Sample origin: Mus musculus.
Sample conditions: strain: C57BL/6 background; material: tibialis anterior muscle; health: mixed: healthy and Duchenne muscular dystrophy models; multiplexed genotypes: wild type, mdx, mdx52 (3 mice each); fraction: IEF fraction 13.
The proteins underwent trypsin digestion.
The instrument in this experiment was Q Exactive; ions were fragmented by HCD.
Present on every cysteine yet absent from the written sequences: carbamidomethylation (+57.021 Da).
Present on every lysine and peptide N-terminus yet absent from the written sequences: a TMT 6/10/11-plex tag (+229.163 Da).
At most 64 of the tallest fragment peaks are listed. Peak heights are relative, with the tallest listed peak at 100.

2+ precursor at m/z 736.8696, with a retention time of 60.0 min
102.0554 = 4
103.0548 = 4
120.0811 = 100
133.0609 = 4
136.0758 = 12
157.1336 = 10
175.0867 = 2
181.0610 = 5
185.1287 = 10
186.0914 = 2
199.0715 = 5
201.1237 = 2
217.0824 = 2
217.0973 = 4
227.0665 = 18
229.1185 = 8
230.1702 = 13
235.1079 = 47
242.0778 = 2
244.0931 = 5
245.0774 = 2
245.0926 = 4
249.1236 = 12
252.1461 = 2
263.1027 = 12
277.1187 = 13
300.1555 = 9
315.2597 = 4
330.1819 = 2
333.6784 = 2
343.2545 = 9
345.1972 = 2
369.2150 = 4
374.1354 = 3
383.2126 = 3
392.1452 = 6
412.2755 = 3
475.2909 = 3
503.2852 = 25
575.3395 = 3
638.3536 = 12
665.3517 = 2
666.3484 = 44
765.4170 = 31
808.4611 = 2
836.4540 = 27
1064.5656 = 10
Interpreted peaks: 133.0609 y1+ | 343.2545 b1+ | 503.2852 b2+ | 666.3484 b3+ | 765.4170 b4+ | 836.4540 b5+ | 1064.5656 b7+ | 244.0931 y2-H2O+ | 245.0774 y2-NH3+ | 392.1452 y3-NH3+ | 315.2597 a1+ | 475.2909 a2+ | 638.3536 a3+ | 808.4611 a5+ | 157.1336 internal AL-CO | 185.1287 internal AL | 201.1237 internal LD-CO | 229.1185 internal LD | 235.1079 internal DF-CO | 249.1236 internal FE-CO | 263.1027 internal DF | 277.1187 internal FE | 300.1555 internal ALD | 102.0554 Imm-E | 120.0811 Imm-F | 136.0758 Imm-Y | 230.1702 tag ion
Peptide: LCYVALDFEN
Estimated probability: 99%
Modified residues: only the fixed ones
Theoretical neutral mass: 1471.7220 Da
Precursor error: +1.8 ppm
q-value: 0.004
Termini: one end was not made by the enzyme
Residues whose order the peaks leave open: L6-D7, F8-E9